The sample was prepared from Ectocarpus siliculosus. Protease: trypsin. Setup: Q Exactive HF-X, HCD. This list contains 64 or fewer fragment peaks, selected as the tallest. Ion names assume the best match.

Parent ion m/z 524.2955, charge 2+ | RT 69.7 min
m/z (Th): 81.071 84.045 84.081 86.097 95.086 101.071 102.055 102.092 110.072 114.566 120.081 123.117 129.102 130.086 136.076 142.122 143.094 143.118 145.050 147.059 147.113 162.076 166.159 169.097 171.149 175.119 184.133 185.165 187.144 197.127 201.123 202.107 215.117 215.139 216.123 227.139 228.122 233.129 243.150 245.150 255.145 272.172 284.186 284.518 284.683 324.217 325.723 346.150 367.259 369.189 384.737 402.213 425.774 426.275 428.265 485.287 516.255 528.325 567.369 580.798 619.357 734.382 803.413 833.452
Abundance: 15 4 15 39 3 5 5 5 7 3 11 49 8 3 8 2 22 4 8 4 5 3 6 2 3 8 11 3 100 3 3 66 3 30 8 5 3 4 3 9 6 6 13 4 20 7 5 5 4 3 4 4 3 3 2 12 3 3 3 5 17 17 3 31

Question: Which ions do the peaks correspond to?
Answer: 86.097 = imm. L/I; 120.081 = imm. F; 175.119 = y1; 187.144 = a2; 197.127 = b2-H2O; 215.139 = b2; 255.145 = y2-NH3; 272.172 = y2; 619.357 = y5; 734.382 = y6; 833.452 = y7

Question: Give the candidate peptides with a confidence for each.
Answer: TIVDSFLPR
Estimated probability: 99%

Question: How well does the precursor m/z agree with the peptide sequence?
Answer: Calculated m/z: 524.2953; error: +0.4 ppm.

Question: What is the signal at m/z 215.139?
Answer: Ion: b2. m/z: 215.139. Corresponds to the first 2 residues (TI), charge 1+.

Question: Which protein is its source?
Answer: Photosystem II oxygen evolution complex protein PsbP (Esi_0254_0023, D8LJF7), residues 223 to 231.